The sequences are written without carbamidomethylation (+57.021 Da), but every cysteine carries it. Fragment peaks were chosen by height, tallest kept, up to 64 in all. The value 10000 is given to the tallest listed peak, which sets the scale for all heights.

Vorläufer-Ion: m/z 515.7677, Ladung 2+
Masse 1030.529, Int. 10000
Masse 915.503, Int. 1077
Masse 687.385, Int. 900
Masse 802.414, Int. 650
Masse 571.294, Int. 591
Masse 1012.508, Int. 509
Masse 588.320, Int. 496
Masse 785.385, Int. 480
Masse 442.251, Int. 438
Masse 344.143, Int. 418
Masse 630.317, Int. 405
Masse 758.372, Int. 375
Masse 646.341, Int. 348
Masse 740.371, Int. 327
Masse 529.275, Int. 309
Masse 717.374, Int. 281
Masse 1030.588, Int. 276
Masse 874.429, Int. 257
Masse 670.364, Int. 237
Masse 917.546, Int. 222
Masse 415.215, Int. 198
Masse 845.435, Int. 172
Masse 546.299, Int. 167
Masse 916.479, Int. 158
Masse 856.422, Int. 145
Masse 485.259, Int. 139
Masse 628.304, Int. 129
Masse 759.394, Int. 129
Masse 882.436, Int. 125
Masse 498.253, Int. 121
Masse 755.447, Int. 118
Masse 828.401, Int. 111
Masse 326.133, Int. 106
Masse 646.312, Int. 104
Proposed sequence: DIDVEAGRR
Probability correct: 0.99
Alternative assignments: nothing close
Elemental formula: C41H71N15O16 | Calculated monoisotopic mass: 1029.5203 Da | Protein: D,D-heptose 1,7-bisphosphate phosphatase (CCNA_03731, A0A0H3CCB7) | Residues: 144-152 | Taxon: Caulobacter vibrioides | Measured neutral mass: 1029.521 Da
Fragment matches:
Masse 1030.529, Int. 10000 "p"
Masse 915.503, Int. 1077 "y8"
Masse 687.385, Int. 900 "y6"
Masse 802.414, Int. 650 "y7"
Masse 571.294, Int. 591 "y5-NH3"
Masse 1012.508, Int. 509 "unknown"
Masse 588.320, Int. 496 "y5"
Masse 785.385, Int. 480 "y7-NH3"
Masse 442.251, Int. 438 "y4-NH3"
Masse 344.143, Int. 418 "b3"
Masse 630.317, Int. 405 "unknown"
Masse 758.372, Int. 375 "unknown"
Masse 646.341, Int. 348 "unknown"
Masse 740.371, Int. 327 "unknown"
Masse 529.275, Int. 309 "unknown"
Masse 717.374, Int. 281 "unknown"
Masse 1030.588, Int. 276 "unknown"
Masse 874.429, Int. 257 "unknown"
Masse 670.364, Int. 237 "y6-NH3"
Masse 917.546, Int. 222 "unknown"
Masse 415.215, Int. 198 "unknown"
Masse 845.435, Int. 172 "unknown"
Masse 546.299, Int. 167 "unknown"
Masse 916.479, Int. 158 "unknown"
Masse 856.422, Int. 145 "b8"
Masse 485.259, Int. 139 "unknown"
Masse 628.304, Int. 129 "unknown"
Masse 759.394, Int. 129 "unknown"
Masse 882.436, Int. 125 "unknown"
Masse 498.253, Int. 121 "unknown"
Masse 755.447, Int. 118 "unknown"
Masse 828.401, Int. 111 "unknown"
Masse 326.133, Int. 106 "b3-H2O"
Masse 646.312, Int. 104 "unknown"

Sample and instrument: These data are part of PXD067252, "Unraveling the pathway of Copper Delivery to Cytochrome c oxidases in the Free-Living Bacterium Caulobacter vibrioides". Sample origin: Caulobacter vibrioides NA1000. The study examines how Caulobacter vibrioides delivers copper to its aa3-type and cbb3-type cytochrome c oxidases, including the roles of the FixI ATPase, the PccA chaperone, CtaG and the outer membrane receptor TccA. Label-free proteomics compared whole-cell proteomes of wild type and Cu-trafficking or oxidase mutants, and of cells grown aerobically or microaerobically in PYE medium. Experimental condition: strain: NA1000; material: whole cells. The proteins had been digested by trypsin. Spectrometer: timsTOF Pro.